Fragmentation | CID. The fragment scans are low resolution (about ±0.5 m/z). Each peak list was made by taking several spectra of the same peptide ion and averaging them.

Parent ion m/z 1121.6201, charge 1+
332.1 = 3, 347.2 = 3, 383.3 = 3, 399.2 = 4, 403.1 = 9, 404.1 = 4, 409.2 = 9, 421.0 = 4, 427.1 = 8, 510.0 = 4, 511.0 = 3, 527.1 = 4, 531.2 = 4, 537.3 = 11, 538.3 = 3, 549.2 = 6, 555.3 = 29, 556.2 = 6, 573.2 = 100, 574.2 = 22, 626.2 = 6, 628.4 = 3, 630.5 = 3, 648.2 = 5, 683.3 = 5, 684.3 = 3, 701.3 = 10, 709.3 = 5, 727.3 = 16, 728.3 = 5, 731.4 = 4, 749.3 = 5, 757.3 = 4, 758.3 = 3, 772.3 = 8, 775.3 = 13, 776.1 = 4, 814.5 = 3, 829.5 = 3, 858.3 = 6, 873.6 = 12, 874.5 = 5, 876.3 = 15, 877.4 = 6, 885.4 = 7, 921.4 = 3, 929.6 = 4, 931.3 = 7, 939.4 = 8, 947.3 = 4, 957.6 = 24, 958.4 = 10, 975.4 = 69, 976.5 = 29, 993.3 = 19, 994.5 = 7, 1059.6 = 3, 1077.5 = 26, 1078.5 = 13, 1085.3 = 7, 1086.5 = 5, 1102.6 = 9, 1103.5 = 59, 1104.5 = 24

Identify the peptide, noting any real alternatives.
1. TFTAKPETVK (confidence 0.99)

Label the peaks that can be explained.
573.2 is y5; 975.4 is b9; 1103.5 is parent-H2O; 555.3 is y5-H2O; 976.5 is b9 iso1; 574.2 is y5 iso1; 876.3 is b8; 775.3 is b7; 701.3 is y6; 772.3 is y7; 556.2 is y5-H2O iso1; 858.3 is b8-H2O; 877.4 is b8 iso1; 757.3 is b7-H2O; 531.2 is b5-H2O

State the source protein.
Large ribosomal subunit protein uL13 (rplM, P0AA10), residues 3 to 12.